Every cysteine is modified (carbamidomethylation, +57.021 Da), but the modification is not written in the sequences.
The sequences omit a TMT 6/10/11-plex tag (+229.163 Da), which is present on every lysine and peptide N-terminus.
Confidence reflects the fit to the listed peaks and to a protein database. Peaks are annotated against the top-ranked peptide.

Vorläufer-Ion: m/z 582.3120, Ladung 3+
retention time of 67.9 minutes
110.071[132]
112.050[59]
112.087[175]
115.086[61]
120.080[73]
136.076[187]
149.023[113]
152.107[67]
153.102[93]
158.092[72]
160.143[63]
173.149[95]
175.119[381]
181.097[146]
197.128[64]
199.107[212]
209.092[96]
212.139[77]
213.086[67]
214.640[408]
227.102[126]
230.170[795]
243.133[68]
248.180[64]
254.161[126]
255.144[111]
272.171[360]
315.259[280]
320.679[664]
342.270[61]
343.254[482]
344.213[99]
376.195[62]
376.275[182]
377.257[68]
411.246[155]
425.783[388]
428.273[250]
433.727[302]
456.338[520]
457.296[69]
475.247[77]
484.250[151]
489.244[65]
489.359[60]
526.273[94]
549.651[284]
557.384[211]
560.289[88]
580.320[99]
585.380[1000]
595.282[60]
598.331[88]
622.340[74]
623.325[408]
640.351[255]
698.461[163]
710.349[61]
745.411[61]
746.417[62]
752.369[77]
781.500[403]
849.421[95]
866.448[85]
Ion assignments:
585.380 → b3
230.170 → intact tag
320.679 → y5++
456.338 → b2
343.254 → b1
214.640 → y3++
623.325 → y5-NH3
781.500 → b5-H3PO4
175.119 → y1
272.171 → y2
433.727 → y7++
549.651 → parent-H3PO4+++
315.259 → a1
640.351 → y5
428.273 → y3
199.107 → int PE-CO
557.384 → a3
112.087 → imm(R-NH3)
698.461 → b4
411.246 → y3-NH3
254.161 → y2-H2O
227.102 → int PE
255.144 → y2-NH3
209.092 → int PE-H2O
849.421 → y7-NH3
526.273 → y4-NH3
866.448 → y7
475.247 → y8-H3PO4++
752.369 → y6-NH3
622.340 → y5-H2O
158.092 → y1-NH3
243.133 → int LE
213.086 → int PD
376.195 → y6-H2O++
595.282 → int PEPDR
ID: ILELT(+79.97)PEPDRPR
Assignment confidence: 99%
Mods: phosphorylation on T5 | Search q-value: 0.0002 | Species: Homo sapiens | Neutral mass: 1743.914 Da

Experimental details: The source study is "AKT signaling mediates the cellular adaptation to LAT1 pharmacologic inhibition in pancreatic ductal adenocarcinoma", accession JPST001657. organism=Homo sapiens. Protease: trypsin. Instrument used: Q Exactive.